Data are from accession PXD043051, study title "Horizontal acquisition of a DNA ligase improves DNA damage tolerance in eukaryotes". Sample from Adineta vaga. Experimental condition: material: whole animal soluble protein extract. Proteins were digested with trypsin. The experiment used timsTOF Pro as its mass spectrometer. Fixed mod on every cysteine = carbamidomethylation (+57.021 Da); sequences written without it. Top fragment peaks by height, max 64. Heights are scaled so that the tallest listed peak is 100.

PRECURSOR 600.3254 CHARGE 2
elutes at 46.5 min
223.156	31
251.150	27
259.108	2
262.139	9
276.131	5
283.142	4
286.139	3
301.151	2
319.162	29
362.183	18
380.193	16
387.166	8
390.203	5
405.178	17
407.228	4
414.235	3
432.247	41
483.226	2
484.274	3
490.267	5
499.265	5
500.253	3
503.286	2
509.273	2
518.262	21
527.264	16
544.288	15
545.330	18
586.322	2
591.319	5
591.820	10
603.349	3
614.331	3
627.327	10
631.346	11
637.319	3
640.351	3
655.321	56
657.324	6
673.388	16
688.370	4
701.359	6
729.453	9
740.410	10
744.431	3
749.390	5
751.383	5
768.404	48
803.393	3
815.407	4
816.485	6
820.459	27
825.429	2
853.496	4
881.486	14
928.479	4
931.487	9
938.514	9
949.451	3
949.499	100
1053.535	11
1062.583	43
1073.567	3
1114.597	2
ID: HIEFQILGDK 0.99
Modified residues: none | Share of listed intensity explained: 82% | Cleavages seen: 9 of 9 | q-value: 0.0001
Marked peaks:
223.156	31 a2+
251.150	27 b2+
259.108	2 ?
262.139	9 y2+
276.131	5 ?
283.142	4 ?
286.139	3 internal LGD
301.151	2 y3-H2O+
319.162	29 y3+
362.183	18 b3-H2O+
380.193	16 b3+
387.166	8 internal EFQ-H2O
390.203	5 internal IEF
405.178	17 internal EFQ
407.228	4 ?
414.235	3 y4-H2O+
432.247	41 y4+
483.226	2 ?
484.274	3 ?
490.267	5 ?
499.265	5 a4+
500.253	3 ?
503.286	2 ?
509.273	2 ?
518.262	21 b9-H2O++
527.264	16 b4+
544.288	15 ?
545.330	18 y5+
586.322	2 ?
591.319	5 precursor-H2O++
591.820	10 ?
603.349	3 ?
614.331	3 ?
627.327	10 a5+
631.346	11 ?
637.319	3 ?
640.351	3 ?
655.321	56 b5+
657.324	6 ?
673.388	16 y6+
688.370	4 ?
701.359	6 ?
729.453	9 ?
740.410	10 a6+
744.431	3 ?
749.390	5 ?
751.383	5 b6-NH3+
768.404	48 b6+
803.393	3 ?
815.407	4 ?
816.485	6 ?
820.459	27 y7+
825.429	2 ?
853.496	4 a7+
881.486	14 b7+
928.479	4 ?
931.487	9 y8-H2O+
938.514	9 b8+
949.451	3 ?
949.499	100 y8+
1053.535	11 b9+
1062.583	43 y9+
1073.567	3 ?
1114.597	2 ?